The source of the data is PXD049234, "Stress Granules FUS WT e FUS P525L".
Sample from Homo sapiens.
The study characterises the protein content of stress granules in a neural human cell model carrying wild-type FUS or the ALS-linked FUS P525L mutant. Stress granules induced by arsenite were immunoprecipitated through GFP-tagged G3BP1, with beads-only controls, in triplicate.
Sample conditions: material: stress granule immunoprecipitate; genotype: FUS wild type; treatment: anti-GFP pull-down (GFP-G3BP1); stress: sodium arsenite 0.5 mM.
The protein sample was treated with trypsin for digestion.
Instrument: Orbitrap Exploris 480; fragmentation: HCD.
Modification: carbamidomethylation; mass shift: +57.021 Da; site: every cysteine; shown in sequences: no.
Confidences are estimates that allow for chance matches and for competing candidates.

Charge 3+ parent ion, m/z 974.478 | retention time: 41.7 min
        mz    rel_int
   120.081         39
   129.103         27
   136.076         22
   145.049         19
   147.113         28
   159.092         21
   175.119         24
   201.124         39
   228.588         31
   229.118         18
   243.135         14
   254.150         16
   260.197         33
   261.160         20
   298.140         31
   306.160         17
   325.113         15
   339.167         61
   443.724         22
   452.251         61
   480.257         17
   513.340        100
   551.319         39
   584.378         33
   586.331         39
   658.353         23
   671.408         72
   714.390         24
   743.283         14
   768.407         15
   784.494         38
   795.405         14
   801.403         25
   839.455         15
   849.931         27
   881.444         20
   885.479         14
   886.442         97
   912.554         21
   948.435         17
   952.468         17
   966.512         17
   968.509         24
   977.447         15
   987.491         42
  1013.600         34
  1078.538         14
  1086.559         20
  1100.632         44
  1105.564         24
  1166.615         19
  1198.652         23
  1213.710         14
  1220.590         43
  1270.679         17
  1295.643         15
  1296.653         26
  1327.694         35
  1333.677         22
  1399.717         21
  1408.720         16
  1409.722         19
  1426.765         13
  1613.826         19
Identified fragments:
m/z 147.113: y1
m/z 260.197: y2
m/z 513.340: y5
m/z 584.378: y6
m/z 671.408: y7
m/z 784.494: y8
m/z 912.554: y9
m/z 1013.600: y10
m/z 1100.632: y11
m/z 1213.710: y12
m/z 229.118: b2
m/z 129.103: y1-H2O
m/z 948.435: b9-H2O
m/z 201.124: a2
m/z 254.150: internal PGV
m/z 298.140: internal PAE
m/z 120.081: immonium F
Proposed peptide: DLDSTFSSLGASDDPAELSTQLSAPGVLK 90%
Modifications: none
Elemental formula: C125H201N31O49
Theoretical neutral mass: 2920.4189 Da
Explained intensity: 34%
Cleavages seen: 11 of 28
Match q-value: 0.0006
Protein: Ras-associating and dilute domain-containing protein (RADIL, Q96JH8)
Stretches of unproven order: D1-L2, D3-E17, P25-V27
Probable co-eluting peptide: LFLELLDHEYLTSTVR [z=2] - y1 175.119, b2 261.160, y8 968.509, y9 1105.564, y10 1220.590, y11 1333.677